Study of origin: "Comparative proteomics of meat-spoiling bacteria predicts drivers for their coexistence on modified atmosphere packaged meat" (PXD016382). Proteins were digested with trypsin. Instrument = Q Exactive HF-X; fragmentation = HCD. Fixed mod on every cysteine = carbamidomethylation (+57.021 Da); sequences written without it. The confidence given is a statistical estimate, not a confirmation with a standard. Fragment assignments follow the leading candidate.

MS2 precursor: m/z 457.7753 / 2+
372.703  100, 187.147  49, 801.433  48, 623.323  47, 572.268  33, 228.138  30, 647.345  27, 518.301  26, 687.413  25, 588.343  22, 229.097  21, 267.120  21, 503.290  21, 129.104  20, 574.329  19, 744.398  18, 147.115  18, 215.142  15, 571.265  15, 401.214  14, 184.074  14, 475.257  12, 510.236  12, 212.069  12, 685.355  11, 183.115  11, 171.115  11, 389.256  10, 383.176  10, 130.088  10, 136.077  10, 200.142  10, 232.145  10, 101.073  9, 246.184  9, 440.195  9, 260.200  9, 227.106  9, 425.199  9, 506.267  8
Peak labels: 147.115 y1; 475.257 y4; 588.343 y5; 687.413 y6; 228.138 b2; 129.104 y1-H2O; 130.088 y1-NH3; 200.142 a2; 101.073 Imm-Q
Likeliest peptide: INVIQEAK (99%)
Formula: C40H71N11O13
Calculated monoisotopic mass: 913.5233 Da
Intensity explained: 20%
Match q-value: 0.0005
From protein: Peptidyl-prolyl cis-trans isomerase (RAK27_05850, A0AAW9JU83)
Residues: 249-256
Taxon: Carnobacterium maltaromaticum
Observed mass: 913.536 Da
Order taken from the database: I1-N2, Q5-A7
Another precursor seems to contribute: LGPEEITR (2+), giving 171.115 b2; 389.256 y3; 518.301 y4; 647.345 y5; 744.398 y6